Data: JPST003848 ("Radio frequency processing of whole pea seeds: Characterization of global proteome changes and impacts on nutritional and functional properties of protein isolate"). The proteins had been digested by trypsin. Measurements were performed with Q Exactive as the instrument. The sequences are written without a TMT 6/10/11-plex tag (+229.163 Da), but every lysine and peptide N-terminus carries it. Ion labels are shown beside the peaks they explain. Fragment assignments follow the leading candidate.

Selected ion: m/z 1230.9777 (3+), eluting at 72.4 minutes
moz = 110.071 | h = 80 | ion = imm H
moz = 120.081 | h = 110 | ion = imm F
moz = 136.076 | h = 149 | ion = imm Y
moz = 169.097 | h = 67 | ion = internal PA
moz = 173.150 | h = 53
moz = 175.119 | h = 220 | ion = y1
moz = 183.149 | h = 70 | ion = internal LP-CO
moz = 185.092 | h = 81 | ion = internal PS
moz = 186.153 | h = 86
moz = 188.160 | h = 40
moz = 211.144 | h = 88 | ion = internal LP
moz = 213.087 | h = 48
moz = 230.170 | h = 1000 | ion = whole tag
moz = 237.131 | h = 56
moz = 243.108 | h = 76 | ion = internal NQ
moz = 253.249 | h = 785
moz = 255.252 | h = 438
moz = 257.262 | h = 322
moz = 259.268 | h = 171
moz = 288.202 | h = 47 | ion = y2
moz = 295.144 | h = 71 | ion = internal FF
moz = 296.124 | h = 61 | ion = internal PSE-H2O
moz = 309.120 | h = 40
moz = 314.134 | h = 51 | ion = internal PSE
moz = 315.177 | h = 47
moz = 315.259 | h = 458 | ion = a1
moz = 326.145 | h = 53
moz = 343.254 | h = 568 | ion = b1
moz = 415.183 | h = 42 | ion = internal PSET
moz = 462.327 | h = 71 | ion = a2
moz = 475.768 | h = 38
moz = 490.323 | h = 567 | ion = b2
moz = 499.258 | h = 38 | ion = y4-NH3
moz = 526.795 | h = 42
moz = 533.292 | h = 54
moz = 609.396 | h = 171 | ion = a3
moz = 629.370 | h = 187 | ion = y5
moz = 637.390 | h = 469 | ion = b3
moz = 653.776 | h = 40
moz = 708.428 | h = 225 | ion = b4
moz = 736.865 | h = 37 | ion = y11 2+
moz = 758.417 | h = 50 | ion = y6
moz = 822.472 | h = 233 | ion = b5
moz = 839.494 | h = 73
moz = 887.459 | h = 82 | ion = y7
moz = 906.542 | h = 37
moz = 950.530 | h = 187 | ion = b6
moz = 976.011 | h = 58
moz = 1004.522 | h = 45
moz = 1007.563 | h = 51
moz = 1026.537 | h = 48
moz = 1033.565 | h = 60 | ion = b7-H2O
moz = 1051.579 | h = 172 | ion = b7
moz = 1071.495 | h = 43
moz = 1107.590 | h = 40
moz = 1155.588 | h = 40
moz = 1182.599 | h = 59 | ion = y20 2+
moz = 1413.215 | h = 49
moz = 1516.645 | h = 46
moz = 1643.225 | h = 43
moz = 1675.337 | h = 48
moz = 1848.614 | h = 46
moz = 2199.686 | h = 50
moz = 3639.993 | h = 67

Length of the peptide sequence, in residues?
29 residues in total.

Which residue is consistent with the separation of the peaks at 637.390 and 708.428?
The step is 71.038; alanine (A) has residue mass 71.037 and matches it.

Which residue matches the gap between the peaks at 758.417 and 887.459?
Spacing 129.042 -> glutamate (E), residue mass 129.043.

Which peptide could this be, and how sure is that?
IFFANQTYLPSETPAPLVHYREEELNNLR
ID confidence: 0.99
Also possible: none

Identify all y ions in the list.
y1, y2, y5, y6, y7, y11 and y20.

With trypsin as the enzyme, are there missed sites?
Cleavage did not occur after R21; the total is 1.

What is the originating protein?
Seed linoleate 9S-lipoxygenase-3 (LOX1.3, P09918, Pisum sativum), residues 163 to 191 (other genes whose proteins hold it: 1).